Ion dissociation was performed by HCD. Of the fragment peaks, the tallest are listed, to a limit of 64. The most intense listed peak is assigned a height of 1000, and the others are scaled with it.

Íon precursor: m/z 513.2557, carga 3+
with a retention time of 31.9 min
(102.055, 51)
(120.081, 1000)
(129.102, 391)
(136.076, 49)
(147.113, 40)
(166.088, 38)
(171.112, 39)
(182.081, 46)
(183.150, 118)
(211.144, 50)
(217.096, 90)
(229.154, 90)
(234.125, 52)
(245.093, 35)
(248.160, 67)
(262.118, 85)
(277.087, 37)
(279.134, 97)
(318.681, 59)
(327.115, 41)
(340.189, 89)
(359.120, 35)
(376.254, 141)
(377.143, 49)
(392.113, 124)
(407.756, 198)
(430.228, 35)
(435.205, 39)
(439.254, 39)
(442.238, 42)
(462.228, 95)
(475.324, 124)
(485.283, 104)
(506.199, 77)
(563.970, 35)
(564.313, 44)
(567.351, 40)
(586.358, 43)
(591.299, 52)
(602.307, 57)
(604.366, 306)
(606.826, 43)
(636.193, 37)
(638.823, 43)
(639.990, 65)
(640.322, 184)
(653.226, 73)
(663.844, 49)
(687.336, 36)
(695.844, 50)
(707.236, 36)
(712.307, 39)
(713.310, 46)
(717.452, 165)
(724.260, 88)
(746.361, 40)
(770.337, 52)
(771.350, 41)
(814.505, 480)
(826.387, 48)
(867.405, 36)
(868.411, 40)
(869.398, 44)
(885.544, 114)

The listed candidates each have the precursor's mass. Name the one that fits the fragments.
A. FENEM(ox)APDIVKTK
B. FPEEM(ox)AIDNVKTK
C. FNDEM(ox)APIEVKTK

Answer: C

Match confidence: 99%
Marked peaks:
- imm. E, 102.055
- imm. F, 120.081
- y1-H2O, 129.102
- y1, 147.113
- int. PI-CO, 183.150
- int. PI, 211.144
- a2, 234.125
- b2-NH3, 245.093
- y2, 248.160
- b2, 262.118
- int. EM(ox), 277.087
- int. PIE, 340.189
- int. NDE, 359.120
- y3, 376.254
- b3, 377.143
- int. DEM(ox), 392.113
- y7(2+), 407.756
- int. PIEV, 439.254
- y4, 475.324
- int. PIEVK, 567.351
- y5-H2O, 586.358
- y5, 604.366
- y11-CH4SO(2+), 606.826
- b5-NH3, 636.193
- y11(2+), 638.823
- b5, 653.226
- y12-CH4SO(2+), 663.844
- y12(2+), 695.844
- b6-NH3, 707.236
- y6, 717.452
- b6, 724.260
- y7, 814.505
- y8, 885.544